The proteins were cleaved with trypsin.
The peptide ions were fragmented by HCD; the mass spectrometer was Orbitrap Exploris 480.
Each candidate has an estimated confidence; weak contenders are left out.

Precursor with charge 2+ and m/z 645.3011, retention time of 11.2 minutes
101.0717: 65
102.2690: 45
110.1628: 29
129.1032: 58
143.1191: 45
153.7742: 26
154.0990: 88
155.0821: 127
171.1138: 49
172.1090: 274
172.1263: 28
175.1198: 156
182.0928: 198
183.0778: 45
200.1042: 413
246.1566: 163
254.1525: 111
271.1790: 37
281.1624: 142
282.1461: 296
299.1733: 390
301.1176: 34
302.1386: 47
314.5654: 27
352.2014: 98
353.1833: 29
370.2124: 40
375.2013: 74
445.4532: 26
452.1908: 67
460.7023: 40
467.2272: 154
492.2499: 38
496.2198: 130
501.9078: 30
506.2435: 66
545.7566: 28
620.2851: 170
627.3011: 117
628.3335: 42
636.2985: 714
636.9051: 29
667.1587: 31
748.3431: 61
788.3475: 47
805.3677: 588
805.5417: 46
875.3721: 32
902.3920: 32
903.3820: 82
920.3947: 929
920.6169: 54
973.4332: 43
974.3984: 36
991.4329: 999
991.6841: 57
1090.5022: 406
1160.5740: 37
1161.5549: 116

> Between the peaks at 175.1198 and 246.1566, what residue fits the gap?
The gap is 71.0368, which matches alanine (A), residue mass 71.0371.

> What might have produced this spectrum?
QAVAN[+0.9840]GQNMEAR (confidence 0.99)

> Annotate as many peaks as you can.
101.0717 is a1, 143.1191 is int(AV-CO), 171.1138 is int(AV), 172.1090 is a2, 175.1198 is y1, 182.0928 is b2-H2O, 183.0778 is b2-NH3, 200.1042 is b2, 246.1566 is y2, 271.1790 is a3, 281.1624 is b3-H2O, 282.1461 is b3-NH3, 299.1733 is b3, 301.1176 is int(N[+0.9840]GQ), 352.2014 is b4-H2O, 353.1833 is b4-NH3, 370.2124 is b4, 375.2013 is y3, 452.1908 is y8-NH3²⁺, 460.7023 is y8²⁺, 467.2272 is b5-H2O, 496.2198 is y9²⁺, 506.2435 is y4, 545.7566 is y10²⁺, 620.2851 is y5, 636.2985 is parent-H2O²⁺, 748.3431 is y6, 788.3475 is y7-NH3, 805.3677 is y7, 902.3920 is y8-H2O, 920.3947 is y8, 974.3984 is y9-NH3, 991.4329 is y9, 1090.5022 is y10

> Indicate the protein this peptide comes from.
Alcohol dehydrogenase (SAMN02745218_01084, A0A1M4XG87, Desulfofundulus australicus), residues 233 to 244 (shared; other genes: 1).